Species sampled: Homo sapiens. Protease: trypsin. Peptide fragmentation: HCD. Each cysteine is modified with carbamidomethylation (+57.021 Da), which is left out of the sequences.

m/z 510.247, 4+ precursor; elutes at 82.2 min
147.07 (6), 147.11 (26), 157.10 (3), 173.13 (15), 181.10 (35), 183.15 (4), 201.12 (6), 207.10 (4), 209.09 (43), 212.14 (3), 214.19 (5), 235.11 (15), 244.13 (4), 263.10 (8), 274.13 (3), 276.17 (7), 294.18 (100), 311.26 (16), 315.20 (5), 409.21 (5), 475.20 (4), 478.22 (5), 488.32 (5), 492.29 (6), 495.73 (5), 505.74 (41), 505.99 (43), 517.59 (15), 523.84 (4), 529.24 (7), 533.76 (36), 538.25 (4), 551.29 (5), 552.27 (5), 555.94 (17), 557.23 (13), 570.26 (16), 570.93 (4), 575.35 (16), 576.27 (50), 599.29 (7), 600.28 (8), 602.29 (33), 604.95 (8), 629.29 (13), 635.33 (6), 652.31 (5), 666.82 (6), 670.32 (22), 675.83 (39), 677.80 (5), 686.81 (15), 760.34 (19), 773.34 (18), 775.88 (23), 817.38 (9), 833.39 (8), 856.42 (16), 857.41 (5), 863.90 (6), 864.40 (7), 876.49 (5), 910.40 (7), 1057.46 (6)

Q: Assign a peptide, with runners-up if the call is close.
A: QPFDSIFHSVRAEDDFK
Confidence in the match: near certain, 99%

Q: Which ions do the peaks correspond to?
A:
- y1 +K, 147.11
- y2 +F, 294.18
- y3 +D, 409.21
- y9^2, 533.76
- y10^2 +H, 602.29
- y11^2 +F, 675.83
- y13^2 +SI, 775.88
- y13^3, 517.59
- y14^2 +D, 833.39
- y14^3, 555.94
- y15^3 +F, 604.95
- y2-H2O, 276.17
- y11-H2O^2, 666.82
- b2-NH3, 209.09
- b5-H2O, 557.23
- b6-H2O, 670.32
- b7-H2O, 817.38
- b8-NH3^2, 478.22
- b15-H2O^2, 863.90
- b15-NH3^2, 864.40
- p-H2O^4, 505.74
- p-NH3^4, 505.99
- internal-SI-CO, 173.13
- internal-SI, 201.12
- internal-FD-CO, 235.11
- internal-FD, 263.10

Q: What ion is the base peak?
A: The ion y2 gives the peak at m/z 294.18; it corresponds to the last 2 residues (FK), charge 1+.

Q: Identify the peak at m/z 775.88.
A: The peak at m/z 775.88 is assigned to y13^2, which represents the last 13 residues (SIFHSVRAEDDFK), charge 2+.